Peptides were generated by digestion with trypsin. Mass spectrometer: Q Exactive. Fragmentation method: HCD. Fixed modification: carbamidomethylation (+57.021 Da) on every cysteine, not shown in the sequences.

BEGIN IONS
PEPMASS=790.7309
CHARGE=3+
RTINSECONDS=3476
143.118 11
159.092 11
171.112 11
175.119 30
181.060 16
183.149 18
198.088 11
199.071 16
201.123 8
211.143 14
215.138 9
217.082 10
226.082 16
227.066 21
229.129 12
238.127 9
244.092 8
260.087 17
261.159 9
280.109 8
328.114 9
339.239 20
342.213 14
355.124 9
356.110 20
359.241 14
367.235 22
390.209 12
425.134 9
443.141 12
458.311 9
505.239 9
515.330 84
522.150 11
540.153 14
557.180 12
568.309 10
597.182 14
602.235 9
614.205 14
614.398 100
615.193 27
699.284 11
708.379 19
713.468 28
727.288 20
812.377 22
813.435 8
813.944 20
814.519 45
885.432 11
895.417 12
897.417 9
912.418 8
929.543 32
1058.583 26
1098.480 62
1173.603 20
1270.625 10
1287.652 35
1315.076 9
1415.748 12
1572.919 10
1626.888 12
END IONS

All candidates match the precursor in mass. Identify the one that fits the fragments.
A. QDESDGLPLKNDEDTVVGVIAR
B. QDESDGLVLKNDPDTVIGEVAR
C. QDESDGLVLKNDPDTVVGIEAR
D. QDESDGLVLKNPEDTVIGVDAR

QDESDGLPLKNDEDTVVGVIAR (A). The counts of b and y ions that match are 15 for A, 3 for B, 3 for C and 3 for D.

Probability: 99%
Assigned peaks:
mz,ion
614.398,y6
515.330,y5
814.519,y8
1287.652,y12
929.543,y9
175.119,y1
713.468,y7
615.193,b6-NH3
1058.583,y10
227.066,b2-NH3
339.239,internal PLK
356.110,b3-NH3
1173.603,y11
727.288,b7-H2O
708.379,y13++
183.149,internal LP-CO
260.087,internal SDG
226.082,b2-H2O
199.071,internal ES-H2O
614.205,b6-H2O
359.241,y3
211.143,internal LP
342.213,y3-NH3
557.180,b5-H2O
1415.748,y13
443.141,b4-NH3
229.129,y2-NH3
171.112,internal GL
143.118,internal GL-CO
1270.625,y12-NH3
217.082,internal ES
568.309,internal PLKND
355.124,b3-H2O
458.311,y4
201.123,internal TV
244.092,b2
813.435,y15++